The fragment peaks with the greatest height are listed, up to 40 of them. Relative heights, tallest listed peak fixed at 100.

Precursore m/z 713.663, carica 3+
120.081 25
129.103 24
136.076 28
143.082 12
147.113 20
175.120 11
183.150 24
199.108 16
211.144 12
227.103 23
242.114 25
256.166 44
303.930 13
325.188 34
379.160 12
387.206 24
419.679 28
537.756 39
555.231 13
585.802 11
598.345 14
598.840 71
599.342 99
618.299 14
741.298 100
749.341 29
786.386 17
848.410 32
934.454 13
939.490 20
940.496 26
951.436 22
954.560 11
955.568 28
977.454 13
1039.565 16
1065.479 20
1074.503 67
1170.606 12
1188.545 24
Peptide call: HC[+57.0215]VSAGEPINPEVMEQWR
Match confidence: 0.99
Could also be: none found
PTMs: carbamidomethylation on C2; Calculated monoisotopic mass: 2137.9673 Da; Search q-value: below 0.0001
Matched peaks: 175.120 -> y_1, 618.299 -> y_4, 749.341 -> y_5, 848.410 -> y_6, 977.454 -> y_7, 1074.503 -> y_8, 537.756 -> y_8(2+), 1188.545 -> y_9, 555.231 -> b_5, 741.298 -> b_7, 419.679 -> b_8(2+), 951.436 -> b_9, 1065.479 -> b_10, 325.188 -> int(PIN)

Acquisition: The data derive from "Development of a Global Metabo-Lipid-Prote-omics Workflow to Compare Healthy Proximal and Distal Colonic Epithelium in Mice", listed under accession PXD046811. This sample is of Mus musculus origin. Sample conditions: genotype: wild type; health: healthy. The digestion used trypsin. Fragmentation by HCD; spectra measured on Q Exactive HF-X.